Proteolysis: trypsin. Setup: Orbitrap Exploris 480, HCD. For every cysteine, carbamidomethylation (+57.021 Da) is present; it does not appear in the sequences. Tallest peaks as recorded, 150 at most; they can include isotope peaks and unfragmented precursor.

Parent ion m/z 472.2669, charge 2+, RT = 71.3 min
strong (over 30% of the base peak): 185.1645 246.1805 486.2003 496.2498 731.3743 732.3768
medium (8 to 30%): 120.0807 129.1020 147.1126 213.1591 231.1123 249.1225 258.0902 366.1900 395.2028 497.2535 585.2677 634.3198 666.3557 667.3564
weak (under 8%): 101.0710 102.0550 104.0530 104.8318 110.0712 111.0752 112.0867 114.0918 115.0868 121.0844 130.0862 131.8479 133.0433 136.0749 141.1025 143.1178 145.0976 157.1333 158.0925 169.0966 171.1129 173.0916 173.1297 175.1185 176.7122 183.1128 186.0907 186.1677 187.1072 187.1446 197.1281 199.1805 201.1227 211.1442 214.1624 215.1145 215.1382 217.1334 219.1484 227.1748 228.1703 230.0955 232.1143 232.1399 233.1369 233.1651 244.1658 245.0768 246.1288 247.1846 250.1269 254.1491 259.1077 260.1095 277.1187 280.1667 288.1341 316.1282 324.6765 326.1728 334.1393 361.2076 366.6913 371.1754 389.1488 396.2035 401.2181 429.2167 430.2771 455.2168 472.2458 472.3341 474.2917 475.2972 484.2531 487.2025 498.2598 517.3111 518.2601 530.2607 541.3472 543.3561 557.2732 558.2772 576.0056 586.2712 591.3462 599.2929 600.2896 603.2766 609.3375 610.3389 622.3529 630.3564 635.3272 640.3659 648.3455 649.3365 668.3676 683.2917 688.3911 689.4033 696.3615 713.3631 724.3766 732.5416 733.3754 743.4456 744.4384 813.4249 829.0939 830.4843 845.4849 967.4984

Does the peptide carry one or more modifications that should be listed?
No modification to report.

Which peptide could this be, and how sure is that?
VIPCLDVK [0.99]

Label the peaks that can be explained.
y6 = 731.3743, a2 = 185.1645, PCLD internal = 486.2003, y6 M+1 = 732.3768, y2 = 246.1805, y6++ = 366.1900, b2 = 213.1591, PC internal = 258.0902, y1-H2O = 129.1020, y1 = 147.1126, y5 = 634.3198, PCLDV internal = 585.2677, PCLD internal M+1 = 487.2025, a2 M+1 = 186.1677, y6++ M+1 = 366.6913, y4 = 474.2917, IPC internal = 371.1754, y1-NH3 = 130.0862, y2 M+1 = 247.1846, CLD internal = 389.1488, PC-CO internal = 230.0955, b2 M+1 = 214.1624, y2-H2O = 228.1703, y3 = 361.2076, y5 M+1 = 635.3272, PCLDV internal M+1 = 586.2712, Imm-C(cam) = 133.0433, y4 M+1 = 475.2972, IP internal = 211.1442, y6 M+2 = 733.3754, y6-H2O = 713.3631
Probable second peptide in the scan: EFGLTYGR [z=2] - y1 = 175.1185, y2 = 232.1399, b2 = 277.1187, b3 = 334.1393, y3 = 395.2028, y4 = 496.2498, y5 = 609.3375, y6 = 666.3557, y7 = 813.4249